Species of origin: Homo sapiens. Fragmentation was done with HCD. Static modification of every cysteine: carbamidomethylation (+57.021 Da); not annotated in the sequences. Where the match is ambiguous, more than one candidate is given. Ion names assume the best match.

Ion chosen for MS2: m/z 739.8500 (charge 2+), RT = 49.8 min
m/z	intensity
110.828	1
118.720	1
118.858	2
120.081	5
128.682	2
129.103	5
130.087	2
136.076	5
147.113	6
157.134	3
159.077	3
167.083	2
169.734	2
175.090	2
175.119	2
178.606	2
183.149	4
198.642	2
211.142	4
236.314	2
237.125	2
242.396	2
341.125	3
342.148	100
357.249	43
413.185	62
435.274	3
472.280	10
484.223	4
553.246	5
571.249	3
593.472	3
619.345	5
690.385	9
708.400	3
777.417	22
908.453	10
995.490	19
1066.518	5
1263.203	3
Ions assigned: 147.113 is y1 +K, 357.249 is y3 +PL, 472.280 is y4 +D, 619.345 is y5 +F, 690.385 is y6 +A, 777.417 is y7 +S, 908.453 is y8 +M, 995.490 is y9 +S, 1066.518 is y10 +A, 342.148 is b3 +[-17.0265]-QVM, 413.185 is b4 +A, 484.223 is b5 +A, 571.249 is b6 +S, 129.103 is y1-H2O, 130.087 is y1-NH3, 553.246 is b6-H2O, 159.077 is AS internal, 183.149 is PL-CO internal, 211.142 is PL internal, 120.081 is imm(F)
Matches:
* [-17.0265]-QVMAASMSAFDPLK (0.99)
Modified residues: cyclisation to pyroglutamate on the N-terminus
Theoretical neutral mass: 1477.6945 Da
Mass error: -6.1 ppm
Bonds covered: 10 of 13
Source protein: Protein TFG (TFG, Q92734)
Location: 159-172
Organism: Homo sapiens
Order not shown by the fragments: Q1-M3, P12-L13